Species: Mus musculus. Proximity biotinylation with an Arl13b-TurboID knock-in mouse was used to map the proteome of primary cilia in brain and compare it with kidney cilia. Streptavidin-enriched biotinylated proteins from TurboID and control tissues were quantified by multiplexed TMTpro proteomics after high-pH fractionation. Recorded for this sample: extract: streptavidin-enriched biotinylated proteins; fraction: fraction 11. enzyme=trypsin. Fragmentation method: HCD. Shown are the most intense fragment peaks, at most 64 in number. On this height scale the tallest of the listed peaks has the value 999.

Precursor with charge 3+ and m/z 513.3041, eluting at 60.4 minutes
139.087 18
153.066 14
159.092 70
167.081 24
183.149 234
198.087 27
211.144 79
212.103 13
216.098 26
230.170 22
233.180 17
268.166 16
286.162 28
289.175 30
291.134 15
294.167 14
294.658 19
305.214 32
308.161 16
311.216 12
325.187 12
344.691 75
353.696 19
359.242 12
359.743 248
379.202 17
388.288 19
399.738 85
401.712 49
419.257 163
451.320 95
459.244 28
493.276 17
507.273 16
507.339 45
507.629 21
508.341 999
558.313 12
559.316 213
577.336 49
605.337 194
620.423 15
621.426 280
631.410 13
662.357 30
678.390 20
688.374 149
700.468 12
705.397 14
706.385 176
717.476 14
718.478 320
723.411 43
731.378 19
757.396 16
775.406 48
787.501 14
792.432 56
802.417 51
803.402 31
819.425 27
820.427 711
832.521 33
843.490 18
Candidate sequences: {"[TMTpro]-NWTNPLGK[TMTpro]": 0.99}
Modified residues: a TMTpro tag on the N-terminus and a TMTpro tag on K8
Chemical formula: C58[13C]14H114N14[15N]4O18
Precursor error: -0.3 ppm
Termini: one end was not made by the enzyme
Peak identities: 451.320 (y1), 508.341 (y2), 621.426 (y3), 311.216 (y3(2+)), 718.478 (y4), 359.743 (y4(2+)), 832.521 (y5), 419.257 (b1), 605.337 (b2), 706.385 (b3), 820.427 (b4), 700.468 (y4-18), 688.374 (b3-18), 802.417 (b4-18), 803.402 (b4-17), 577.336 (a2), 678.390 (a3), 792.432 (a4), 507.629 (precursor-17(3+)), 183.149 (int. PL-28), 198.087 (int. TN-18), 211.144 (int. PL), 212.103 (int. NP), 216.098 (int. TN), 268.166 (int. PLG), 325.187 (int. NPL), 159.092 (imm(W)), 305.214 (cleaved tag)